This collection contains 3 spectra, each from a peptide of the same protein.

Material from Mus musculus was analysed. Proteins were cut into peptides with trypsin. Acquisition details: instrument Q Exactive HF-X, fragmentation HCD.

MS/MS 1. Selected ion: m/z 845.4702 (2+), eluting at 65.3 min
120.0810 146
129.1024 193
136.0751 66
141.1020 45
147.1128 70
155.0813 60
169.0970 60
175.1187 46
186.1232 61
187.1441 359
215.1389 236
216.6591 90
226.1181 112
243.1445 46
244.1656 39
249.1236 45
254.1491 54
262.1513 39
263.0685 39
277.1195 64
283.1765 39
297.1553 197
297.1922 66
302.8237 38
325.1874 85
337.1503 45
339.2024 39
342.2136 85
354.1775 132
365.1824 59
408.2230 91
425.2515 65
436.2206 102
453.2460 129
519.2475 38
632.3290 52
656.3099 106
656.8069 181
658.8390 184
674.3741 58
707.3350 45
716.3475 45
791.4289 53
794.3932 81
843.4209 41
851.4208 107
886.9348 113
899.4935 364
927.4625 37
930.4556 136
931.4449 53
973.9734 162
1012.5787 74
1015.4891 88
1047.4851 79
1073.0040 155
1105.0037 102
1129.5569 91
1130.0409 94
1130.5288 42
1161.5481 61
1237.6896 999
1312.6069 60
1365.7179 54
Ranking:
1) VGPAQPQLPAVLQESR (confidence 99%)
Fragment ions:
1237.6896  y11
899.4935  y8
297.1553  int(PAQ)
129.1024  a2
354.1775  int(QPQ)
453.2460  b5
226.1181  int(GPA)
436.2206  b5-NH3
325.1874  b4
1012.5787  y9
297.1922  a4
425.2515  a5
674.3741  y12-H2O++
254.1491  b3
632.3290  y5
175.1187  y1
262.1513  y2
339.2024  int(PQL)
519.2475  y4

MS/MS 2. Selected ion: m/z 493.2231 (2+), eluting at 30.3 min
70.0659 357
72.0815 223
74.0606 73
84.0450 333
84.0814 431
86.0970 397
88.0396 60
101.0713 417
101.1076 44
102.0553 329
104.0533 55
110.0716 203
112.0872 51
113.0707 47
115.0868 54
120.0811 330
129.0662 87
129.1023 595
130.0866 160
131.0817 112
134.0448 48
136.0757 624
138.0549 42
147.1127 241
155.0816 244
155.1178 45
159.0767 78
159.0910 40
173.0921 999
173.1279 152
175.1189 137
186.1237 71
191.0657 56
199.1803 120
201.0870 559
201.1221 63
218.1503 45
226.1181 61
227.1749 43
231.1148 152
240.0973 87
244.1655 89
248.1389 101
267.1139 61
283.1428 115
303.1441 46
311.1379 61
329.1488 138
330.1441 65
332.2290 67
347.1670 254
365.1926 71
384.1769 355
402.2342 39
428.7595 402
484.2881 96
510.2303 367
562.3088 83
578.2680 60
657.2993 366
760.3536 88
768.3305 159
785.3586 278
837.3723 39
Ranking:
1) AEQFYRGD (confidence 99%)
Fragment ions:
173.0921  a2
136.0757  imm(Y)
201.0870  b2
101.0713  imm(Q)
510.2303  y4
657.2993  y5
384.1769  y6-H2O++
84.0450  imm(E-H2O)
120.0811  imm(F)
102.0553  imm(E)
785.3586  y6
347.1670  y3
768.3305  y6-NH3
329.1488  b3
330.1441  y3-NH3
311.1379  b3-H2O
88.0396  imm(D)
191.0657  y2
112.0872  imm(R-NH3)
134.0448  y1

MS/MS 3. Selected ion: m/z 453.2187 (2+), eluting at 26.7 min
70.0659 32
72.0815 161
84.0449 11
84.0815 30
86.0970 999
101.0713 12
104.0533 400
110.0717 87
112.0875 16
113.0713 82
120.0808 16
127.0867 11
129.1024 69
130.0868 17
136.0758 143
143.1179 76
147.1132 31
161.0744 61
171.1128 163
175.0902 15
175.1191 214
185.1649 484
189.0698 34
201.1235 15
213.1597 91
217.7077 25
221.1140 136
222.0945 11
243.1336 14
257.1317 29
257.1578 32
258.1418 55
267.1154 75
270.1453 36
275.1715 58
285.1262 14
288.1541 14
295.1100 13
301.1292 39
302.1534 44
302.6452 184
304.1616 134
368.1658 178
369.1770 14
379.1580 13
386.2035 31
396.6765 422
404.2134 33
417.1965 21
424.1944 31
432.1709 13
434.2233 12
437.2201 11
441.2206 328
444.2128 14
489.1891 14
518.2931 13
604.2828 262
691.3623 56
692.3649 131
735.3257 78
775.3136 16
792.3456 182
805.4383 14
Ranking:
1) LGMYHER (confidence 99%)
Fragment ions:
86.0970  imm(L/I)
396.6765  y6++
104.0533  imm(M)
441.2206  y3
604.2828  y4
175.1191  y1
302.6452  y4++
792.3456  y6
368.1658  y5++
171.1128  b2
136.0758  imm(Y)
304.1616  y2
110.0717  imm(H)
735.3257  y5
143.1179  a2
267.1154  int(MY-CO)
161.0744  int(GM-CO)
302.1534  b3
301.1292  int(YH)
189.0698  int(GM)
424.1944  y3-NH3
112.0875  imm(R-NH3)
775.3136  y6-NH3
489.1891  int(GMYH)
444.2128  precursor-H2O++
295.1100  int(MY)
432.1709  int(MYH)
84.0449  imm(E-H2O)

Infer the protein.
2-oxoglutarate dehydrogenase-like, mitochondrial (Ogdhl, E9Q7L0).

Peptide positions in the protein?
VGPAQPQLPAVLQESR (83-98), LGMYHER (357-363), AEQFYRGD (396-403).

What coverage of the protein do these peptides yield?
31 of 1029 residues covered (3%).